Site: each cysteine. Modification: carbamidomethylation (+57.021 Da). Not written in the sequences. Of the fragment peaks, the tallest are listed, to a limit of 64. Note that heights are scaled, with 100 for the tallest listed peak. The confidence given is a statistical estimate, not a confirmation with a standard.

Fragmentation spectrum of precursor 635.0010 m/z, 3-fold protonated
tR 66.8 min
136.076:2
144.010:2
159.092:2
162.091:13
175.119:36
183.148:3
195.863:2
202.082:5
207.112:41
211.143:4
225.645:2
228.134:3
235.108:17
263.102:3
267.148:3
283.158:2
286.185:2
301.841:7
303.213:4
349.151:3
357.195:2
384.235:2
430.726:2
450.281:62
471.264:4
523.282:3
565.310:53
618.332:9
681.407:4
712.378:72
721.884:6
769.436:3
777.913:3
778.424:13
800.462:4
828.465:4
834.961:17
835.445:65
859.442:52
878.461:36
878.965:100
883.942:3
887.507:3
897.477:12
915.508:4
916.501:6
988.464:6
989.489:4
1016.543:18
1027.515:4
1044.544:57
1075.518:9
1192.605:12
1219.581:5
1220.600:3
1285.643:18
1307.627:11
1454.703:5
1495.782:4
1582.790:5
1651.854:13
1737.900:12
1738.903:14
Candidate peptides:
* FSNLRPLSEFFDFKR	secure
Elemental formula: C90H131N23O23 | Calculated mass: 1901.9788 Da | Share of listed intensity explained: 62% | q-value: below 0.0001 | From protein: PRA1 family protein (SMACR_05955, A0A8S8ZVW3) | Location: 91-105
Fragment matches:
- 175.119: y1
- 183.148: internal-PL-CO
- 202.082: internal-SN
- 207.112: a2
- 211.143: internal-PL
- 225.645: y3(2+)
- 228.134: internal-NL
- 235.108: b2
- 263.102: internal-FD
- 283.158: y4(2+)
- 286.185: y2-NH3
- 303.213: y2
- 349.151: b3
- 384.235: internal-NLR
- 450.281: y3
- 471.264: internal-SNLR
- 565.310: y4
- 618.332: b5
- 712.378: y5
- 777.913: y12(2+)
- 828.465: b7
- 859.442: y6
- 878.461: y14(2+)
- 887.507: a8
- 915.508: b8
- 1027.515: b9-NH3
- 1044.544: b9
- 1075.518: y8
- 1285.643: y10
- 1651.854: y13-NH3
- 1737.900: y14-H2O
- 1738.903: y14-NH3

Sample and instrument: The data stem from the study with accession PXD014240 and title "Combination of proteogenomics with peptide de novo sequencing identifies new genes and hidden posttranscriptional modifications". The material is from Sordaria macrospora. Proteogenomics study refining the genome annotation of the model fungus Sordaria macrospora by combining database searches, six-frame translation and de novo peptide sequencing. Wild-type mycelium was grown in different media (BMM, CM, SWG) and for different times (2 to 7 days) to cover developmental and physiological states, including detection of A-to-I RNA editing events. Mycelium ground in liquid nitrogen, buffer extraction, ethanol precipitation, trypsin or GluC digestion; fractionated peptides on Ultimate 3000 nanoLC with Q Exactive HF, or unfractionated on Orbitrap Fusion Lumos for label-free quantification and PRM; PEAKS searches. The digestion used trypsin.